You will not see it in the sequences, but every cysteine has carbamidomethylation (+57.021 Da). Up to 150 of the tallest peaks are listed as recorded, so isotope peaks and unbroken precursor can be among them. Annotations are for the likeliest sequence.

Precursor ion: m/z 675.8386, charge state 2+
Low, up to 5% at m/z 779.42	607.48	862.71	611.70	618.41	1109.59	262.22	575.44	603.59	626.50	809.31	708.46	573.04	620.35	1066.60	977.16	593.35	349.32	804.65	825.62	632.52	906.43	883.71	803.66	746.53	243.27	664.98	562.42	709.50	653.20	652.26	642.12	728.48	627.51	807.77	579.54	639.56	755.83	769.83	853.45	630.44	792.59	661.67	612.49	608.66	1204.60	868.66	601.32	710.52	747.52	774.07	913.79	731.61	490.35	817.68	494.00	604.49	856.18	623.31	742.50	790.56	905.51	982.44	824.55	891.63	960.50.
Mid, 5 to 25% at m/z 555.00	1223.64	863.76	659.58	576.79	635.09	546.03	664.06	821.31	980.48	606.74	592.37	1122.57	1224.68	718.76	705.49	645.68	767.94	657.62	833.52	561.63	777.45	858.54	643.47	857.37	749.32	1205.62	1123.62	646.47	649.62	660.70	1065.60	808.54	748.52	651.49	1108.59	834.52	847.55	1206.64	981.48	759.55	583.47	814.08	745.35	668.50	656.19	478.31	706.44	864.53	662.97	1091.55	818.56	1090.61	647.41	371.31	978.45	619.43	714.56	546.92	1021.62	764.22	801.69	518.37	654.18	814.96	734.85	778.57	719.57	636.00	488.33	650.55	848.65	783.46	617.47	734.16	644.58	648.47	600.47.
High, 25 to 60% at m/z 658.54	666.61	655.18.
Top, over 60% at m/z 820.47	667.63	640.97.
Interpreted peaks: 349.32 y3 | 478.31 y4 | 592.37 y5 | 705.49 y6 | 833.52 y7 | 980.48 y8 | 1108.59 y9 | 555.00 y9++ | 243.27 b2 | 371.31 b3 | 518.37 b4 | 759.55 b6 | 1204.60 b10 | 1090.61 y9-H2O | 742.50 b6-NH3 | 490.35 a4 | 666.61 precursor-H2O++ | 593.35 y5 isotope | 706.44 y6 isotope | 834.52 y7 isotope | 981.48 y8 isotope | 1109.59 y9 isotope
Candidates, best first:
* IEQFQLNEMAK: 0.99
Chemical formula: C59H95N15O19S
Calculated monoisotopic mass: 1349.6649 Da
Intensity explained: 16%
Bonds covered: 8 of 10
Neutral mass: 1349.663 Da

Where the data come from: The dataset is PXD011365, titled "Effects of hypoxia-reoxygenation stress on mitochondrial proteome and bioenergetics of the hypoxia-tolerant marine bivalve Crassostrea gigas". The sample analysed here came from Magallana gigas. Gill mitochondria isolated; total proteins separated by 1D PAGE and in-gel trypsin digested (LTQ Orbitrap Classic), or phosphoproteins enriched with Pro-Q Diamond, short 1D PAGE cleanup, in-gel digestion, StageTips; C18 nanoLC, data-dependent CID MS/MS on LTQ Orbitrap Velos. Recorded for this sample: material: gill mitochondria; extract: phosphoprotein-enriched mitochondrial proteins. Protease: trypsin. Expect fragment mass errors of up to 0.5 m/z.